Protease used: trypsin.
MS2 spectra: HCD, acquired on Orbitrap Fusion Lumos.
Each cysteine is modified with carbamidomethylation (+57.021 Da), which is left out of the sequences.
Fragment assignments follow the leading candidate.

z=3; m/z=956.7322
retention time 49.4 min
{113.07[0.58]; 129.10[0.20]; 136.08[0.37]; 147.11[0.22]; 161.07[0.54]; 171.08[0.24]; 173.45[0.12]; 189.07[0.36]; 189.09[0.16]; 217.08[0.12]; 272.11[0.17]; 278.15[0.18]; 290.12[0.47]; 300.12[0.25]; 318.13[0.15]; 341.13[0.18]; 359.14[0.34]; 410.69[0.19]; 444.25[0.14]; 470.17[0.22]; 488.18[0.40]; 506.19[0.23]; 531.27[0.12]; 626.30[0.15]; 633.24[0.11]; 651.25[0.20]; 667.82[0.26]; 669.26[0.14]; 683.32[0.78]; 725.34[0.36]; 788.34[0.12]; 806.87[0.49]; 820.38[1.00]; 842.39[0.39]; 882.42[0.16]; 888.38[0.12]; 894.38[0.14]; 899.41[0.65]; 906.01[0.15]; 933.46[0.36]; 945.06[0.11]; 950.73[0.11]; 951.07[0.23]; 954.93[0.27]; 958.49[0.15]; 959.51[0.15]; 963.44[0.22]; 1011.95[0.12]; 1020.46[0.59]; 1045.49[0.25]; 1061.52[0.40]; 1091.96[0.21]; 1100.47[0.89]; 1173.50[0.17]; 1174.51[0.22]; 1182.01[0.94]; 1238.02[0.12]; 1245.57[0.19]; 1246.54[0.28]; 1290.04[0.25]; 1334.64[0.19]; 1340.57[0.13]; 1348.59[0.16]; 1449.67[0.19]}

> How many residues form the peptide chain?
The peptide is 25 residues long.

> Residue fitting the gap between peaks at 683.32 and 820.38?
Observed 137.06, residue mass 137.06, matched to histidine (H).

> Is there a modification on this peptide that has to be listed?
None to report.

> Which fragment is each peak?
m/z 147.11: y1
m/z 278.15: y2
m/z 626.30: y6
m/z 683.32: y7
m/z 820.38: y8
m/z 410.69: y8^2+
m/z 933.46: y9
m/z 1061.52: y10
m/z 531.27: y10^2+
m/z 1334.64: y12
m/z 667.82: y12^2+
m/z 1449.67: y13
m/z 725.34: y13^2+
m/z 806.87: y14^2+
m/z 842.39: y15^2+
m/z 899.41: y16^2+
m/z 963.44: y17^2+
m/z 1020.46: y18^2+
m/z 1100.47: y19^2+
m/z 1182.01: y20^2+
m/z 1290.04: y22^2+
m/z 1340.57: y23^2+
m/z 189.07: b2
m/z 290.12: b3
m/z 506.19: b5
m/z 669.26: b6
m/z 129.10: y1-18
m/z 954.93: y17-17^2+
m/z 1011.95: y18-17^2+
m/z 1091.96: y19-17^2+
m/z 1173.50: y20-17^2+
m/z 1238.02: y21-17^2+
m/z 272.11: b3-18
m/z 359.14: b4-18
m/z 488.18: b5-18
m/z 651.25: b6-18
m/z 161.07: a2
m/z 950.73: parent-18^3+
m/z 951.07: parent-17^3+
m/z 171.08: TS-18 internal
m/z 189.09: TS internal
m/z 217.08: SE internal
m/z 300.12: TSE-18 internal
m/z 318.13: TSE internal
m/z 136.08: Imm-Y

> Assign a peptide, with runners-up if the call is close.
GMTSEYCNQNAYDCIQIHGGSGFMK, 99%